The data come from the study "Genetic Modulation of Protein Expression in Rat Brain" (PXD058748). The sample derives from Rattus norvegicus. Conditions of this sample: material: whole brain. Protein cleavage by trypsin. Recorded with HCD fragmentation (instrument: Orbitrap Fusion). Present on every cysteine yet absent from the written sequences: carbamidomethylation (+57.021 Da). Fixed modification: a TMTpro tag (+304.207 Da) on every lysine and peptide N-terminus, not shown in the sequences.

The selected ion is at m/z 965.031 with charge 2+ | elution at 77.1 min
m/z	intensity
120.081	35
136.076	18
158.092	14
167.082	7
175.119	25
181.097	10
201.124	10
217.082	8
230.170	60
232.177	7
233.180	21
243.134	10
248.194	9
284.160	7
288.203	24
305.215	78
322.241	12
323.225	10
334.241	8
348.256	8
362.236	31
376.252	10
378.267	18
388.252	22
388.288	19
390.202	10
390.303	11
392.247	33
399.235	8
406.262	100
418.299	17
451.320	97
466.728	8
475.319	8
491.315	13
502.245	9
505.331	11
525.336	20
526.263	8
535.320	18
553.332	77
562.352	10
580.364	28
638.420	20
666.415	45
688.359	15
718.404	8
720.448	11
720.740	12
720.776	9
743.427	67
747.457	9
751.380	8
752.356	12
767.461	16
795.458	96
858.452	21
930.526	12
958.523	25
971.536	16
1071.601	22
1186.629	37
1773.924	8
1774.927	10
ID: TFLEYLDYEK
ID confidence: high
Mods: only the fixed ones
Intensity explained: 62%
Bond coverage: 9 of 9
Fragment ions:
406.262 b1
451.320 y1
795.458 b4
305.215 whole tag
553.332 b2
743.427 y3
666.415 b3
1186.629 b7
120.081 imm(F)
580.364 y2
958.523 b5
1071.601 b6
858.452 y4
638.420 a3
525.336 a2
136.076 imm(Y)
378.267 a1
535.320 b2-H2O
971.536 y5
767.461 a4
930.526 a5
243.134 internal LE
562.352 y2-H2O
390.202 internal FLE